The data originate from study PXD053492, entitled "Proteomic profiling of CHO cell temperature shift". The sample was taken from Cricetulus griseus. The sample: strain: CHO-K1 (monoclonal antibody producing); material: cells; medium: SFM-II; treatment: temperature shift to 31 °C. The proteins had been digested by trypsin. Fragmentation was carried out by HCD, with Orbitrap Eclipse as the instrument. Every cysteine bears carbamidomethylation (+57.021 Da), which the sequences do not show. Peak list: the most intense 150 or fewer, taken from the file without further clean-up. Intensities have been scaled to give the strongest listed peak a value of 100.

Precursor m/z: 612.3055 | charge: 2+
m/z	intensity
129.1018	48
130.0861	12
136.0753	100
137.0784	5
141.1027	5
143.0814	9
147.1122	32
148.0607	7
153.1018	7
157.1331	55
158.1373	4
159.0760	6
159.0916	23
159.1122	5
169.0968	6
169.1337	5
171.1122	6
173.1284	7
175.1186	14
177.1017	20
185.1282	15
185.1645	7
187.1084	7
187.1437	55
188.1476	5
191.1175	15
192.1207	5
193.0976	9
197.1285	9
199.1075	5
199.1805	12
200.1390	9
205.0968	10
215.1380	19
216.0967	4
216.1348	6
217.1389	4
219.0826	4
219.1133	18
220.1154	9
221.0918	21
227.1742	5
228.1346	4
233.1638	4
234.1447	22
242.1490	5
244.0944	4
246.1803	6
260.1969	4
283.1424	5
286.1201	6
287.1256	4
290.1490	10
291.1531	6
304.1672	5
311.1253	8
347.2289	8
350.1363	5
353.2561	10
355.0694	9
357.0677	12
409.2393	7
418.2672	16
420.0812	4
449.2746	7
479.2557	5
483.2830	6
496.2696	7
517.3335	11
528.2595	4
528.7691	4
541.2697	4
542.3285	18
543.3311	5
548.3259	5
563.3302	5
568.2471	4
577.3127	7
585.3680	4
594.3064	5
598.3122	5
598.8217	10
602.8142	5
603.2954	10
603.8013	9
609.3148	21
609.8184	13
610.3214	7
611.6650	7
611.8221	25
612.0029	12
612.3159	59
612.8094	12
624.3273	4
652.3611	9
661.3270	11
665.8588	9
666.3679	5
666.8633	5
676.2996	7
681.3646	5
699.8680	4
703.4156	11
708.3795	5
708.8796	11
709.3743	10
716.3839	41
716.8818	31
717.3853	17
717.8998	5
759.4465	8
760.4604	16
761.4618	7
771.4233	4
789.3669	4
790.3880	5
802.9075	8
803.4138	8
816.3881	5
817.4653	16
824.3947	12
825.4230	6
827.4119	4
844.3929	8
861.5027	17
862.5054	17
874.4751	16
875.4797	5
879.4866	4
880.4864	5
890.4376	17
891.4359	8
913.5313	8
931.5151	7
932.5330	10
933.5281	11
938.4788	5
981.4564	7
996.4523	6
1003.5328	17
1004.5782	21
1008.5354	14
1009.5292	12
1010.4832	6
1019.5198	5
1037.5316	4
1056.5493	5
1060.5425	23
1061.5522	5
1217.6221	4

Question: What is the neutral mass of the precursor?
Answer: Computed: 1222.596 Da. Method: (m/z − 1.00728) × 2.

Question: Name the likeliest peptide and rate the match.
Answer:
1. YGEGNWVAISK (0.99)

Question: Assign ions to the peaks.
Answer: y1 147.1122, y2 234.1447, y3 347.2289, y4 418.2672, y5 517.3335, y6 703.4156, y7 817.4653, y7++ 409.2393, y8 874.4751, y9 1003.5328, y10 1060.5425, b2 221.0918, b3 350.1363, y1-H2O 129.1018, y1-NH3 130.0861, y2-H2O 216.1348, a2 193.0976, prec-H2O++ 603.2954, internal GEG 244.0944, Y immonium 136.0753, W immonium 159.0916, Y immonium isotope 137.0784, prec-H2O++ isotope 603.8013, y8 isotope 875.4797, y10 isotope 1061.5522

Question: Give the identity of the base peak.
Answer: The peak at m/z 136.0753 is Y immonium: the immonium ion of tyrosine.

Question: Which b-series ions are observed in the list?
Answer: b2 and b3.